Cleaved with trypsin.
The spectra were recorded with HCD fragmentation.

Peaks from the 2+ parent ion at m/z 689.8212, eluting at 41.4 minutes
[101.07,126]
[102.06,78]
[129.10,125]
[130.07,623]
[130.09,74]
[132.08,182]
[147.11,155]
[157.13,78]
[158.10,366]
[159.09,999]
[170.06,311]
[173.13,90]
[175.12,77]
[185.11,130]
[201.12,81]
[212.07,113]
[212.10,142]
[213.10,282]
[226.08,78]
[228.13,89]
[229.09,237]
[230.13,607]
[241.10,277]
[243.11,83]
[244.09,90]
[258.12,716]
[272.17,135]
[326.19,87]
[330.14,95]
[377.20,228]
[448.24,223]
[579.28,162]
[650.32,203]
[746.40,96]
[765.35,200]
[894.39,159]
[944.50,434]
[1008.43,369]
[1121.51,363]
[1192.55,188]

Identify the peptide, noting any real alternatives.
1. WALNEDAMATEK 99%

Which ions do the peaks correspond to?
102.06 (E immonium) | 129.10 (y(1)-H2O) | 130.09 (y(1)-NH3) | 147.11 (y(1)) | 159.09 (W immonium) | 226.08 (NE-H2O internal) | 228.13 (LN internal) | 230.13 (a(2)) | 244.09 (NE internal) | 258.12 (b(2)) | 377.20 (y(3)) | 448.24 (y(4)) | 579.28 (y(5)) | 650.32 (y(6)) | 765.35 (y(7)) | 894.39 (y(8)) | 1008.43 (y(9)) | 1121.51 (y(10)) | 1192.55 (y(11))

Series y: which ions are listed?
y1, y3, y4, y5, y6, y7, y8, y9, y10 and y11.

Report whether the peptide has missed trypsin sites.
No missed sites.